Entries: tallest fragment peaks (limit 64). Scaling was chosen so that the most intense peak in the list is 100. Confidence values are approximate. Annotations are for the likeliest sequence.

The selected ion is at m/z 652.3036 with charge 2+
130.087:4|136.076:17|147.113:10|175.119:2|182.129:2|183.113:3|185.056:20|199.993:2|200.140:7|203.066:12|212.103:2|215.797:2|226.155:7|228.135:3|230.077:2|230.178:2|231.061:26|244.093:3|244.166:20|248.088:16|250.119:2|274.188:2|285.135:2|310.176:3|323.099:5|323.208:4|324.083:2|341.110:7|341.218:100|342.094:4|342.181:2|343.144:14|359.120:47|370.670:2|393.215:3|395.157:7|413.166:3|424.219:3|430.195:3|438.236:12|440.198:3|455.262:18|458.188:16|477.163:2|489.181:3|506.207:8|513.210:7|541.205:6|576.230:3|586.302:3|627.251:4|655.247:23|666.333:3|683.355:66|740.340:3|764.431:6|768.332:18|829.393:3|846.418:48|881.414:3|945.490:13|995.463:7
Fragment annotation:
| m/z | ion |
|---|---|
| 147.11 | y1 |
| 244.17 | y2 |
| 341.22 | y3 |
| 455.26 | y4 |
| 586.30 | y5 |
| 683.36 | y6 |
| 342.18 | y6^2 |
| 846.42 | y7 |
| 945.49 | y8 |
| 231.06 | b2 |
| 359.12 | b3 |
| 458.19 | b4 |
| 130.09 | y1-17 |
| 226.16 | y2-18 |
| 323.21 | y3-18 |
| 438.24 | y4-17 |
| 666.33 | y6-17 |
| 829.39 | y7-17 |
| 341.11 | b3-18 |
| 342.09 | b3-17 |
| 203.07 | a2 |
| 430.20 | a4 |
| 200.14 | internal-QV-28 |
| 212.10 | internal-NP |
| 228.14 | internal-QV |
| 244.09 | internal-DQ |
| 343.14 | internal-PMN |
| 440.20 | internal-PMNP |
| 506.21 | internal-YPMN |
| 136.08 | imm. Y |
Plausible peptides:
1. DDQVYPMNPPK (confidence 0.99)
Calculated monoisotopic mass: 1302.5914 Da | Bonds covered: 9 of 10 | Protein's organism: Mus musculus | Neutral mass: 1302.593 Da | Order taken from the database: none

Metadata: Sample origin: Mus musculus. The sample: material: soleus muscle fiber sarcoplasm, laser-microdissected; extract: tryptic digest. The digest was prepared with trypsin. Spectra from Q Exactive.